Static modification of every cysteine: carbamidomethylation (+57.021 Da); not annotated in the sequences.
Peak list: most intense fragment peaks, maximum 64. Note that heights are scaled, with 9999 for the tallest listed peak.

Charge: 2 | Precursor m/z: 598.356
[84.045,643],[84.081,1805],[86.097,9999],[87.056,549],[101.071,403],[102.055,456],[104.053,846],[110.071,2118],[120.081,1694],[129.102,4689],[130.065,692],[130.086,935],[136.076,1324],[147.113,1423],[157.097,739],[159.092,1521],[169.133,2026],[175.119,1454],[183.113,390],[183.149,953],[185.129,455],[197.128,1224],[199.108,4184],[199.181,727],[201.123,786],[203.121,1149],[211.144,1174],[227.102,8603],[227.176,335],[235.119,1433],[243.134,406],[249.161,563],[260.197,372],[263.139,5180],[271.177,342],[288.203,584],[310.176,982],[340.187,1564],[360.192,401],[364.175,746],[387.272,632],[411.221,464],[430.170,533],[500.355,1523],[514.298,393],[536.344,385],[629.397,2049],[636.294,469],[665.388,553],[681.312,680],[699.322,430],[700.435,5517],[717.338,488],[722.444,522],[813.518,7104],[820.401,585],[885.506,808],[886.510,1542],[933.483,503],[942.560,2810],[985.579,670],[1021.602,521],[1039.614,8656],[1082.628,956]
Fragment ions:
86.097	imm. L/I
1039.614	y9
227.102	internal PE
813.518	y7
700.435	y6
129.102	a2
199.108	internal PE-CO
942.560	y8
629.397	y5
169.133	internal VP-CO
340.187	internal PEI
500.355	y4
175.119	y1
197.128	internal VP
157.097	b2
84.045	imm. E-H2O
387.272	y3
288.203	y2
411.221	internal PEIA
102.055	imm. E
185.129	internal IA
243.134	internal EI
271.177	y2-NH3
Potential peptides:
1) GVPEIAELVLR, 99%
Modified residues: none | Matched intensity: 63% | Backbone bonds with an ion: 9 of 10 | Source protein: CobW/HypB/UreG nucleotide-binding domain-containing protein (NEMVEDRAFT_v1g110033, A7S9M1) | Residues: 217-227 | Order not shown by the fragments: G1-V2

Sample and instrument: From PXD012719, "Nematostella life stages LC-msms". Organism(s): Nematostella vectensis. The digest was prepared with trypsin. Spectra from Q Exactive. Processing: isotope clusters collapsed and converted to charge 1; other peaks left as measured.